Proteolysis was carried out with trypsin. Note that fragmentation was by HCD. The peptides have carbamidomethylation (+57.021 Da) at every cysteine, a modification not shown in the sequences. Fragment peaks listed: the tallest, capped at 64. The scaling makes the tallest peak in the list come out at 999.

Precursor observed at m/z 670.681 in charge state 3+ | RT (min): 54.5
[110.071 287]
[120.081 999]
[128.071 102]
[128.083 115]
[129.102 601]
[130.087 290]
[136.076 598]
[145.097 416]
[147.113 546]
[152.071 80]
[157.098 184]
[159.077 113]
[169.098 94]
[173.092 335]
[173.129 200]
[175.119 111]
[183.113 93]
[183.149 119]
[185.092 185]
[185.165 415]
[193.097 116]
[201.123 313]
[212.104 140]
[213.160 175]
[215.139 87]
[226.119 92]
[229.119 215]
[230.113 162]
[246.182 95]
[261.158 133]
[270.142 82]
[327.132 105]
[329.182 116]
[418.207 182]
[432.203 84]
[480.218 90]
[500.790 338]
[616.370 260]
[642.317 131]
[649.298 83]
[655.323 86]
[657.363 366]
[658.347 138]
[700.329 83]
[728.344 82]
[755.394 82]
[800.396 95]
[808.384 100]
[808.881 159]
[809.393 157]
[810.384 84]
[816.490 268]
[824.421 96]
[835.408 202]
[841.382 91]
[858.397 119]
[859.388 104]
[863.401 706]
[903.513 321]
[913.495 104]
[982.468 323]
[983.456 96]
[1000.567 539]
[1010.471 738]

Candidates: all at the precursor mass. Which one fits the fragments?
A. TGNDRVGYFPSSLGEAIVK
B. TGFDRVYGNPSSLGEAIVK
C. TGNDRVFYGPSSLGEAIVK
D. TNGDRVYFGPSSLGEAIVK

Candidate A. Looking at matched b and y ions, we get 12 for A, 9 for B, 9 for C and 8 for D.

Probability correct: 0.99
Peaks accounted for: 147.113 y1+, 246.182 y2+, 616.370 y6+, 816.490 y8+, 903.513 y9+, 1000.567 y10+, 500.790 y10++, 159.077 b2+, 700.329 b7+, 863.401 b8+, 432.203 b8++, 1010.471 b9+, 129.102 y1-H2O+, 130.087 y1-NH3+, 835.408 a8+, 157.098 internal VG, 173.129 internal SL-CO, 183.113 internal SL-H2O, 185.092 internal PS, 185.165 internal IV-CO, 201.123 internal SL, 213.160 internal IV, 120.081 immonium F, 136.076 immonium Y